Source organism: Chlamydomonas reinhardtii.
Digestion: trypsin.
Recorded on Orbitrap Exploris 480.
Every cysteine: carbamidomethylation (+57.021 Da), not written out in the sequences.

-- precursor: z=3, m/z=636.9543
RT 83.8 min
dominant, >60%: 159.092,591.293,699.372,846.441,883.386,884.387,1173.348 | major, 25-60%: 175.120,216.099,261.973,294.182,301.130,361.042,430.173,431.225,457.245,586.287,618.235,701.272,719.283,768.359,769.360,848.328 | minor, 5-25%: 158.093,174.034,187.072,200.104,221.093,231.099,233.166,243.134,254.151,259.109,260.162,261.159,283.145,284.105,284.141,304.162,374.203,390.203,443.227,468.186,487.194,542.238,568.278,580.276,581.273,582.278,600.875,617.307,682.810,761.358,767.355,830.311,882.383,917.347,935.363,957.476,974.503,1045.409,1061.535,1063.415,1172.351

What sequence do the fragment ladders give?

Charge 3+ and m/z 636.9543 put the neutral mass of the precursor at 1907.841 Da.

y ladder, read from the C-terminal end, beginning with water plus a proton (19.018):
y2 294.182: +275.164 = a gap consistent with F + K
y3 457.245: +163.063 = Y
y4 586.287: +129.042 = E
y5 699.372: +113.085 = L/I
y6 846.441: +147.069 = F
y7 974.503: +128.062 = Q
y8 1061.535: +87.032 = S
Subtracting the last y ion from MH+: 847.31 = residues not identified by this step

b-ion series, N-terminus onward, starting at 1.007 (a proton):
b2 301.130: +300.123 = a gap consistent with H + Y, or N + W
b3 430.173: +129.043 = E
b4 487.194: +57.021 = G
b5 618.235: +131.041 = M
b6 719.283: +101.048 = T
b7 848.328: +129.045 = E
b8 935.363: +87.035 = S
b9 1063.415: +128.052 = Q

Result: {300.123}EGMTESQFLEY{275.164}, incomplete where a mass is shown. L stands for leucine or isoleucine, which have the same mass.

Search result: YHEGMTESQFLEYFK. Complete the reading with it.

300.123: YH, 300.122 by calculation
275.164: FK, 275.163 by calculation
Its calculated mass is 1907.840 Da, and the precursor gives 1907.841.

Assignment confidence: firm, 99%
Peaks accounted for: y6 = 846.441; y5 = 699.372; y4 = 586.287; y3 = 457.245; b2 = 301.130; y2 = 294.182; b7 = 848.328; b5 = 618.235; b6-18 = 701.272; b6 = 719.283; b3 = 430.173; y7-17 = 957.476; b4 = 487.194; b9 = 1063.415; int(FLE) = 390.203; b8-18 = 917.347; y8 = 1061.535; y4-18 = 568.278; b7-18 = 830.311; b8^2+ = 468.186; b8 = 935.363; b9-18 = 1045.409; y7 = 974.503